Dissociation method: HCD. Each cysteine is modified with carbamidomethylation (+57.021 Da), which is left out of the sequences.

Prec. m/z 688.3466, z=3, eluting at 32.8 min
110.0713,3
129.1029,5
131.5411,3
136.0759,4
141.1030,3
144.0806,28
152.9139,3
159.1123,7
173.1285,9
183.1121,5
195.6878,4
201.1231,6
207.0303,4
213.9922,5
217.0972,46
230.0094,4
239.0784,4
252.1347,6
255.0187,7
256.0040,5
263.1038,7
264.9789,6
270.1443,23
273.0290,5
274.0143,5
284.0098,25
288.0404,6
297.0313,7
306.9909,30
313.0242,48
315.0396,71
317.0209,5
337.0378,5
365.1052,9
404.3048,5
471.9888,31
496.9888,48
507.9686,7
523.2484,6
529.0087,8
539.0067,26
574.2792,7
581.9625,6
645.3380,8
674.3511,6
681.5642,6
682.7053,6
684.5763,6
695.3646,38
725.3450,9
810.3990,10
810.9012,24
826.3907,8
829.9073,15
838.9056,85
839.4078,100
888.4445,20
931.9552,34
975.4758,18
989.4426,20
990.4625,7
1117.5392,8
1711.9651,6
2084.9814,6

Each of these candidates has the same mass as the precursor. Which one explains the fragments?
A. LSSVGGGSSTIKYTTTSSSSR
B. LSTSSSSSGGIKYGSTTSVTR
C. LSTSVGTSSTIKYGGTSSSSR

Answer: A, LSSVGGGSSTIKYTTTSSSSR.

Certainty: firm, 99%
Interpreted peaks:
m/z 136.0759: immonium Y
m/z 173.1285: a2
m/z 183.1121: b2-18
m/z 201.1231: b2
m/z 270.1443: b3-18
m/z 523.2484: y5
m/z 725.3450: y7
m/z 810.3990: y16(2+)
m/z 826.3907: y8
m/z 829.9073: y17-18(2+)
m/z 838.9056: y17(2+)
m/z 839.4078: y17(2+) M+1
m/z 888.4445: y18(2+)
m/z 931.9552: y19(2+)
m/z 975.4758: y20(2+)
m/z 989.4426: y9
m/z 1117.5392: y10